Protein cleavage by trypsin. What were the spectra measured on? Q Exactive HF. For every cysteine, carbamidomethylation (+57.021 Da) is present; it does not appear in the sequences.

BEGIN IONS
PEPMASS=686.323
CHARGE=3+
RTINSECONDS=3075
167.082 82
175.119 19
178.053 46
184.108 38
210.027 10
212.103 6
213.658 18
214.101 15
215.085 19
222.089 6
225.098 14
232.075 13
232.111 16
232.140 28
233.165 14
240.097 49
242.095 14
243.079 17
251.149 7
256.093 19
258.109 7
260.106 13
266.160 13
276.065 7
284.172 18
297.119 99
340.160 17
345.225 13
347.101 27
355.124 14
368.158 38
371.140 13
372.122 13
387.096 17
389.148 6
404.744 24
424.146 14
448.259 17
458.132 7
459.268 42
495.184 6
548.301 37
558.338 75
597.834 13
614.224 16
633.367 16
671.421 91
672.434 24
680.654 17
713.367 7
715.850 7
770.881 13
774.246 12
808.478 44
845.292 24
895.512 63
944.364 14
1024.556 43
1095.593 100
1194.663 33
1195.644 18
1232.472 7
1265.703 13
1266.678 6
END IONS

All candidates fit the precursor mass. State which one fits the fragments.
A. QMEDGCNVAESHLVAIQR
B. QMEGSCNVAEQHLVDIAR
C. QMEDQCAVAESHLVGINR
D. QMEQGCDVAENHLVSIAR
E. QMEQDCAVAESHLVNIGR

E (QMEQDCAVAESHLVNIGR). Matched ions (b and y): 3 for A, 3 for B, 17 for C, 4 for D and 20 for E.

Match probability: 0.99
Marked peaks: y1 at 175.119, y2 at 232.140, y3 at 345.225, y4 at 459.268, y5 at 558.338, y6 at 671.421, y7 at 808.478, y7^2 at 404.744, y8 at 895.512, y8^2 at 448.259, y9 at 1024.556, y10 at 1095.593, y10^2 at 548.301, y11 at 1194.663, y11^2 at 597.834, y12 at 1265.703, y13^2 at 713.367, y14^2 at 770.881, b2 at 260.106, b3 at 389.148, b2-18 at 242.095, b2-17 at 243.079, b3-18 at 371.140, b3-17 at 372.122, b5-18 at 614.224, b7-18 at 845.292, b8-18 at 944.364, a2 at 232.111, p-17^3 at 680.654, internal-SH at 225.098, internal-CA at 232.075, internal-EQ-18 at 240.097, internal-HL at 251.149, internal-EQ at 258.109, internal-DC at 276.065, internal-DCA at 347.101